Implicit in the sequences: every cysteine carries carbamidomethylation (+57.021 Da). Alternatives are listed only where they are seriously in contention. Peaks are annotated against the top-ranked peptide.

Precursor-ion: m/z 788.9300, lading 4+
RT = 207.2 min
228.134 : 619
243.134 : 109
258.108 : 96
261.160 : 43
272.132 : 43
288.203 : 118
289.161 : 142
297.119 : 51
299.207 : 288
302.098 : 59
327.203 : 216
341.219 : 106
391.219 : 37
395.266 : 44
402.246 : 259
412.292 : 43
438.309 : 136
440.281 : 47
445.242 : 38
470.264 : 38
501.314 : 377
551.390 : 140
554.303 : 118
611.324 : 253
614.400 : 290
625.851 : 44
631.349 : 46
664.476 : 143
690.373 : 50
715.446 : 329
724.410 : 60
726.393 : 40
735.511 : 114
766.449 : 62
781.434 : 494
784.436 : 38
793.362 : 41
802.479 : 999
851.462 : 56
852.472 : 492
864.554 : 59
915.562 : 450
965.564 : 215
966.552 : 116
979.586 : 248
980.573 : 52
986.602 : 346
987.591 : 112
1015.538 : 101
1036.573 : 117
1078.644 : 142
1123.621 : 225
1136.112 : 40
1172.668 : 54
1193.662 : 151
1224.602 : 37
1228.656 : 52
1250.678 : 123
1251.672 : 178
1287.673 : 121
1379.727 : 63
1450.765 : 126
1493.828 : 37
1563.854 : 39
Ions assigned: {"y2": 288.203, "y4": 554.303, "y5": 611.324, "y6": 724.410, "y7": 781.434, "y7 2+": 391.219, "y8": 852.472, "y9": 965.564, "y10": 1036.573, "y12": 1251.672, "y14": 1493.828, "y16 2+": 851.462, "y21 2+": 1136.112, "y23 2+": 1228.656, "b3": 228.134, "b4": 327.203, "b5": 440.281, "b11": 1123.621, "b19 2+": 1015.538, "a4": 299.207, "a5": 412.292, "precursor-H2O 4+": 784.436, "internal GAVL": 341.219, "internal VLEQ": 470.264}
Candidate peptides: {"VGAVLEQGQLQNTLHAQ(+0.98)LQSALAGLGHEIR": 0.50, "VGAVLEQGQLQN(+0.98)TLHAQLQSALAGLGHEIR": 0.25, "VGAVLEQGQLQ(+0.98)NTLHAQLQSALAGLGHEIR": 0.10}
The peaks do not settle the modification site.
Organism: Homo sapiens; Neutral mass: 3151.691 Da

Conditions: The sample was prepared from Homo sapiens. The study asks which proteins and pathways depend on ARID1A status in ovarian clear cell carcinoma cell lines. ARID1A wild-type OVCA429 cells with or without CRISPR knockout of ARID1A, and ARID1A-mutant OVISE cells with or without doxycycline-induced wild-type ARID1A expression, were compared by label-free proteomics in biological triplicates. The sample: strain: OVISE; material: cultured cells; genotype: ARID1A mutant with tet-inducible wild-type ARID1A; treatment: vehicle (DMSO); time: 96 h; medium: RPMI 1640 with 10% fetal calf serum. The protease used was trypsin. The technique used to fragment the peptides was HCD.